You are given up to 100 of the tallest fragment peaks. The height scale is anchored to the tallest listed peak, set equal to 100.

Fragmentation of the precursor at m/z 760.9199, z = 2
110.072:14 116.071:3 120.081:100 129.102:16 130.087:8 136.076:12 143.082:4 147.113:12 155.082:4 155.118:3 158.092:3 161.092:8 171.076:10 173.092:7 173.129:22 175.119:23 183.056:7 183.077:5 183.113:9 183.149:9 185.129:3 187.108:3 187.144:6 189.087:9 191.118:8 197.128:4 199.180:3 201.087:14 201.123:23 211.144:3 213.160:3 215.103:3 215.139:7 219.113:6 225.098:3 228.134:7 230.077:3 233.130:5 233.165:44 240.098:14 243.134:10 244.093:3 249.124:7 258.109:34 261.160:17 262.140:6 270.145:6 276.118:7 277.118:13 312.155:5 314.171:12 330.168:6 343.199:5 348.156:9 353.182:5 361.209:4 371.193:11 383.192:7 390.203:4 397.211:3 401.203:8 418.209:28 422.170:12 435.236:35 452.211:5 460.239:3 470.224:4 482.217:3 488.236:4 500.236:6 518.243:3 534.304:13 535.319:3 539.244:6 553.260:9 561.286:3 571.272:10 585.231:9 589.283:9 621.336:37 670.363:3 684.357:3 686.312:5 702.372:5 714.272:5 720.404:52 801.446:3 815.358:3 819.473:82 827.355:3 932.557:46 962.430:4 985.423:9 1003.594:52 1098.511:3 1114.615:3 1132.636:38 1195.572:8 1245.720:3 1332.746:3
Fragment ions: 819.473 is y7 | 1003.594 is y9 | 720.404 is y6 | 932.557 is y8 | 1132.636 is y10 | 621.336 is y5 | 435.236 is y3 | 258.109 is b3-H2O | 418.209 is y3-NH3 | 201.123 is int(SL) | 175.119 is y1 | 173.129 is int(SL-CO) | 201.087 is int(EA) | 534.304 is y4 | 136.076 is immonium Y | 314.171 is int(LEA) | 371.193 is b4-H2O | 571.272 is b6-H2O | 171.076 is b2-H2O | 243.134 is int(LE) | 189.087 is b2 | 183.113 is int(SL-H2O) | 589.283 is b6 | 401.203 is int(SLEA) | 161.092 is a2 | 173.092 is int(EA-CO) | 215.139 is int(LE-CO) | 276.118 is b3 | 330.168 is int(SLE) | 500.236 is b5-H2O | 312.155 is int(SLE-H2O) | 183.077 is int(EA-H2O) | 702.372 is b7 | 197.128 is int(VP) | 1245.720 is y11 | 187.108 is int(VS) | 1332.746 is y12 | 158.092 is y1-NH3 | 684.357 is b7-H2O | 518.243 is b5 | 185.129 is int(AI) | 213.160 is int(IV) | 561.286 is a6
Interpretation: TSSLEAIVVSVPYR
Probability correct: 0.99
Modified residues: none
Chemical formula: C68H113N17O22
Explained intensity: 59%
Stretches of unproven order: T1-S2, P12-Y13

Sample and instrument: Species in the dataset: Spodoptera frugiperda and Trichoplusia ni. The sample: strain: Sf21; material: cells; extract: tryptic peptides, high pH reversed-phase prefractionated; method: MaxQuant Andromeda peak list, HCD FTMS. The enzyme used for digestion was trypsin. Fragment peaks have been charge-reduced to 1+ wherever their charge could be determined.